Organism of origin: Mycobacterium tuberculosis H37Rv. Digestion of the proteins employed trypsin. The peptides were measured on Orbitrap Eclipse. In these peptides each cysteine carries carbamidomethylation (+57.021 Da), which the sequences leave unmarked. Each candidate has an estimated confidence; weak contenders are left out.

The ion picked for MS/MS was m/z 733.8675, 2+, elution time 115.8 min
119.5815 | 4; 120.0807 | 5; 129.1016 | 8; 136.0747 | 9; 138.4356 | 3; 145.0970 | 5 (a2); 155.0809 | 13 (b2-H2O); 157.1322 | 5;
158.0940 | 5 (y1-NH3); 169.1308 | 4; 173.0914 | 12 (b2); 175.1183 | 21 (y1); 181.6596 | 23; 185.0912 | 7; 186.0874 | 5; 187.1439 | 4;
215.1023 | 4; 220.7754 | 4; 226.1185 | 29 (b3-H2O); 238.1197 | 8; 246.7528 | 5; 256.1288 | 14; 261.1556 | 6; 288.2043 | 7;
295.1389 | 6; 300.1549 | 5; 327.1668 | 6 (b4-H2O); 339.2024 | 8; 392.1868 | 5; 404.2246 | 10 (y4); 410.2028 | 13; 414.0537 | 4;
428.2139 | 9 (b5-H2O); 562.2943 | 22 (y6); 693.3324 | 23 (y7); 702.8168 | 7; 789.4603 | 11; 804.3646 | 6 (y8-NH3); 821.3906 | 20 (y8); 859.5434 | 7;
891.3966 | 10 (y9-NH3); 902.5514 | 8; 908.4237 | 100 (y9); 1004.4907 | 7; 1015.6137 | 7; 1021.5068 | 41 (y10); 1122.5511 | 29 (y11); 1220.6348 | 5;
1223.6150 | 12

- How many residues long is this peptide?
  15 residues long.

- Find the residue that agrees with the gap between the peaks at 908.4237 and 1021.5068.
  With a residue mass of 113.0841, leucine or isoleucine (L/I) matches the gap of 113.0831.

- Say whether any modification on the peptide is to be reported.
  Modifications to report: none.

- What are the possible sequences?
  ATATTISQMSASAAR (99%)

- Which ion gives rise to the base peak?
  m/z 908.4237: y9, the last 9 residues (SQMSASAAR), charge 1+.

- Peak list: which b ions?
  b2.